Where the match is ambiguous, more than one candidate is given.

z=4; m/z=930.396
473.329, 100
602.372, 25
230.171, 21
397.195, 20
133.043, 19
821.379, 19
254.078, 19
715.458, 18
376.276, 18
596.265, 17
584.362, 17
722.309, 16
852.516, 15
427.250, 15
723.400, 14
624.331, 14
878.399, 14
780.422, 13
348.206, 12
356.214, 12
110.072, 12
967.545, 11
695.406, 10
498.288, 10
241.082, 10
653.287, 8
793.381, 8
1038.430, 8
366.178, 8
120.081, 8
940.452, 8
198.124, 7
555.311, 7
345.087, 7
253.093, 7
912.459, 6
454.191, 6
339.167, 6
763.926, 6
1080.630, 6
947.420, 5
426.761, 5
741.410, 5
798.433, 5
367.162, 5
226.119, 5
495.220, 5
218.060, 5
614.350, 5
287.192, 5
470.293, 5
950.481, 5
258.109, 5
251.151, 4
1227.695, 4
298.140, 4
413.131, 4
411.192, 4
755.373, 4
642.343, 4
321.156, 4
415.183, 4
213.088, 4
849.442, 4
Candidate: [+229.1629]-GS[+79.9663]AAGS[+79.9663]VGC[+57.0215]C[+57.0215]S[+79.9663]DLQEEDGLEFLDHLEPK[+229.1629] (firm)
Formula: C141[13C]8H237N36[15N]2O62P3S2 | Matched intensity: 68% | Bond coverage: 14 of 27 | Taxon: Mus musculus | Order not fixed by the main ion series: S6-Q14, E15-D17, G18-E20
Annotated peaks: 376.276 is y1, 473.329 is y2, 602.372 is y3, 715.458 is y4, 852.516 is y5, 426.761 is y5^2, 967.545 is y6, 1080.630 is y7, 1227.695 is y8, 614.350 is y8^2, 763.926 is y11^2, 950.481 is y14^2, 287.192 is b1, 454.191 is b2, 596.265 is b4, 653.287 is b5, 584.362 is y3-H2O, 356.214 is b2-H3PO4, 427.250 is b3-H3PO4, 498.288 is b4-H3PO4, 555.311 is b5-H3PO4, 722.309 is b6-H3PO4, 821.379 is b7-H3PO4, 878.399 is b8-H3PO4, 1038.430 is b9-H3PO4, 218.060 is internal GC[+57.0215], 251.151 is internal HL, 253.093 is internal DH, 258.109 is internal QE, 366.178 is internal LDH, 415.183 is internal EDGL, 495.220 is internal DHLE, 110.072 is immonium H, 120.081 is immonium F, 133.043 is immonium C(cam), 230.171 is tag ion

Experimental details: Taxonomy: Mus musculus.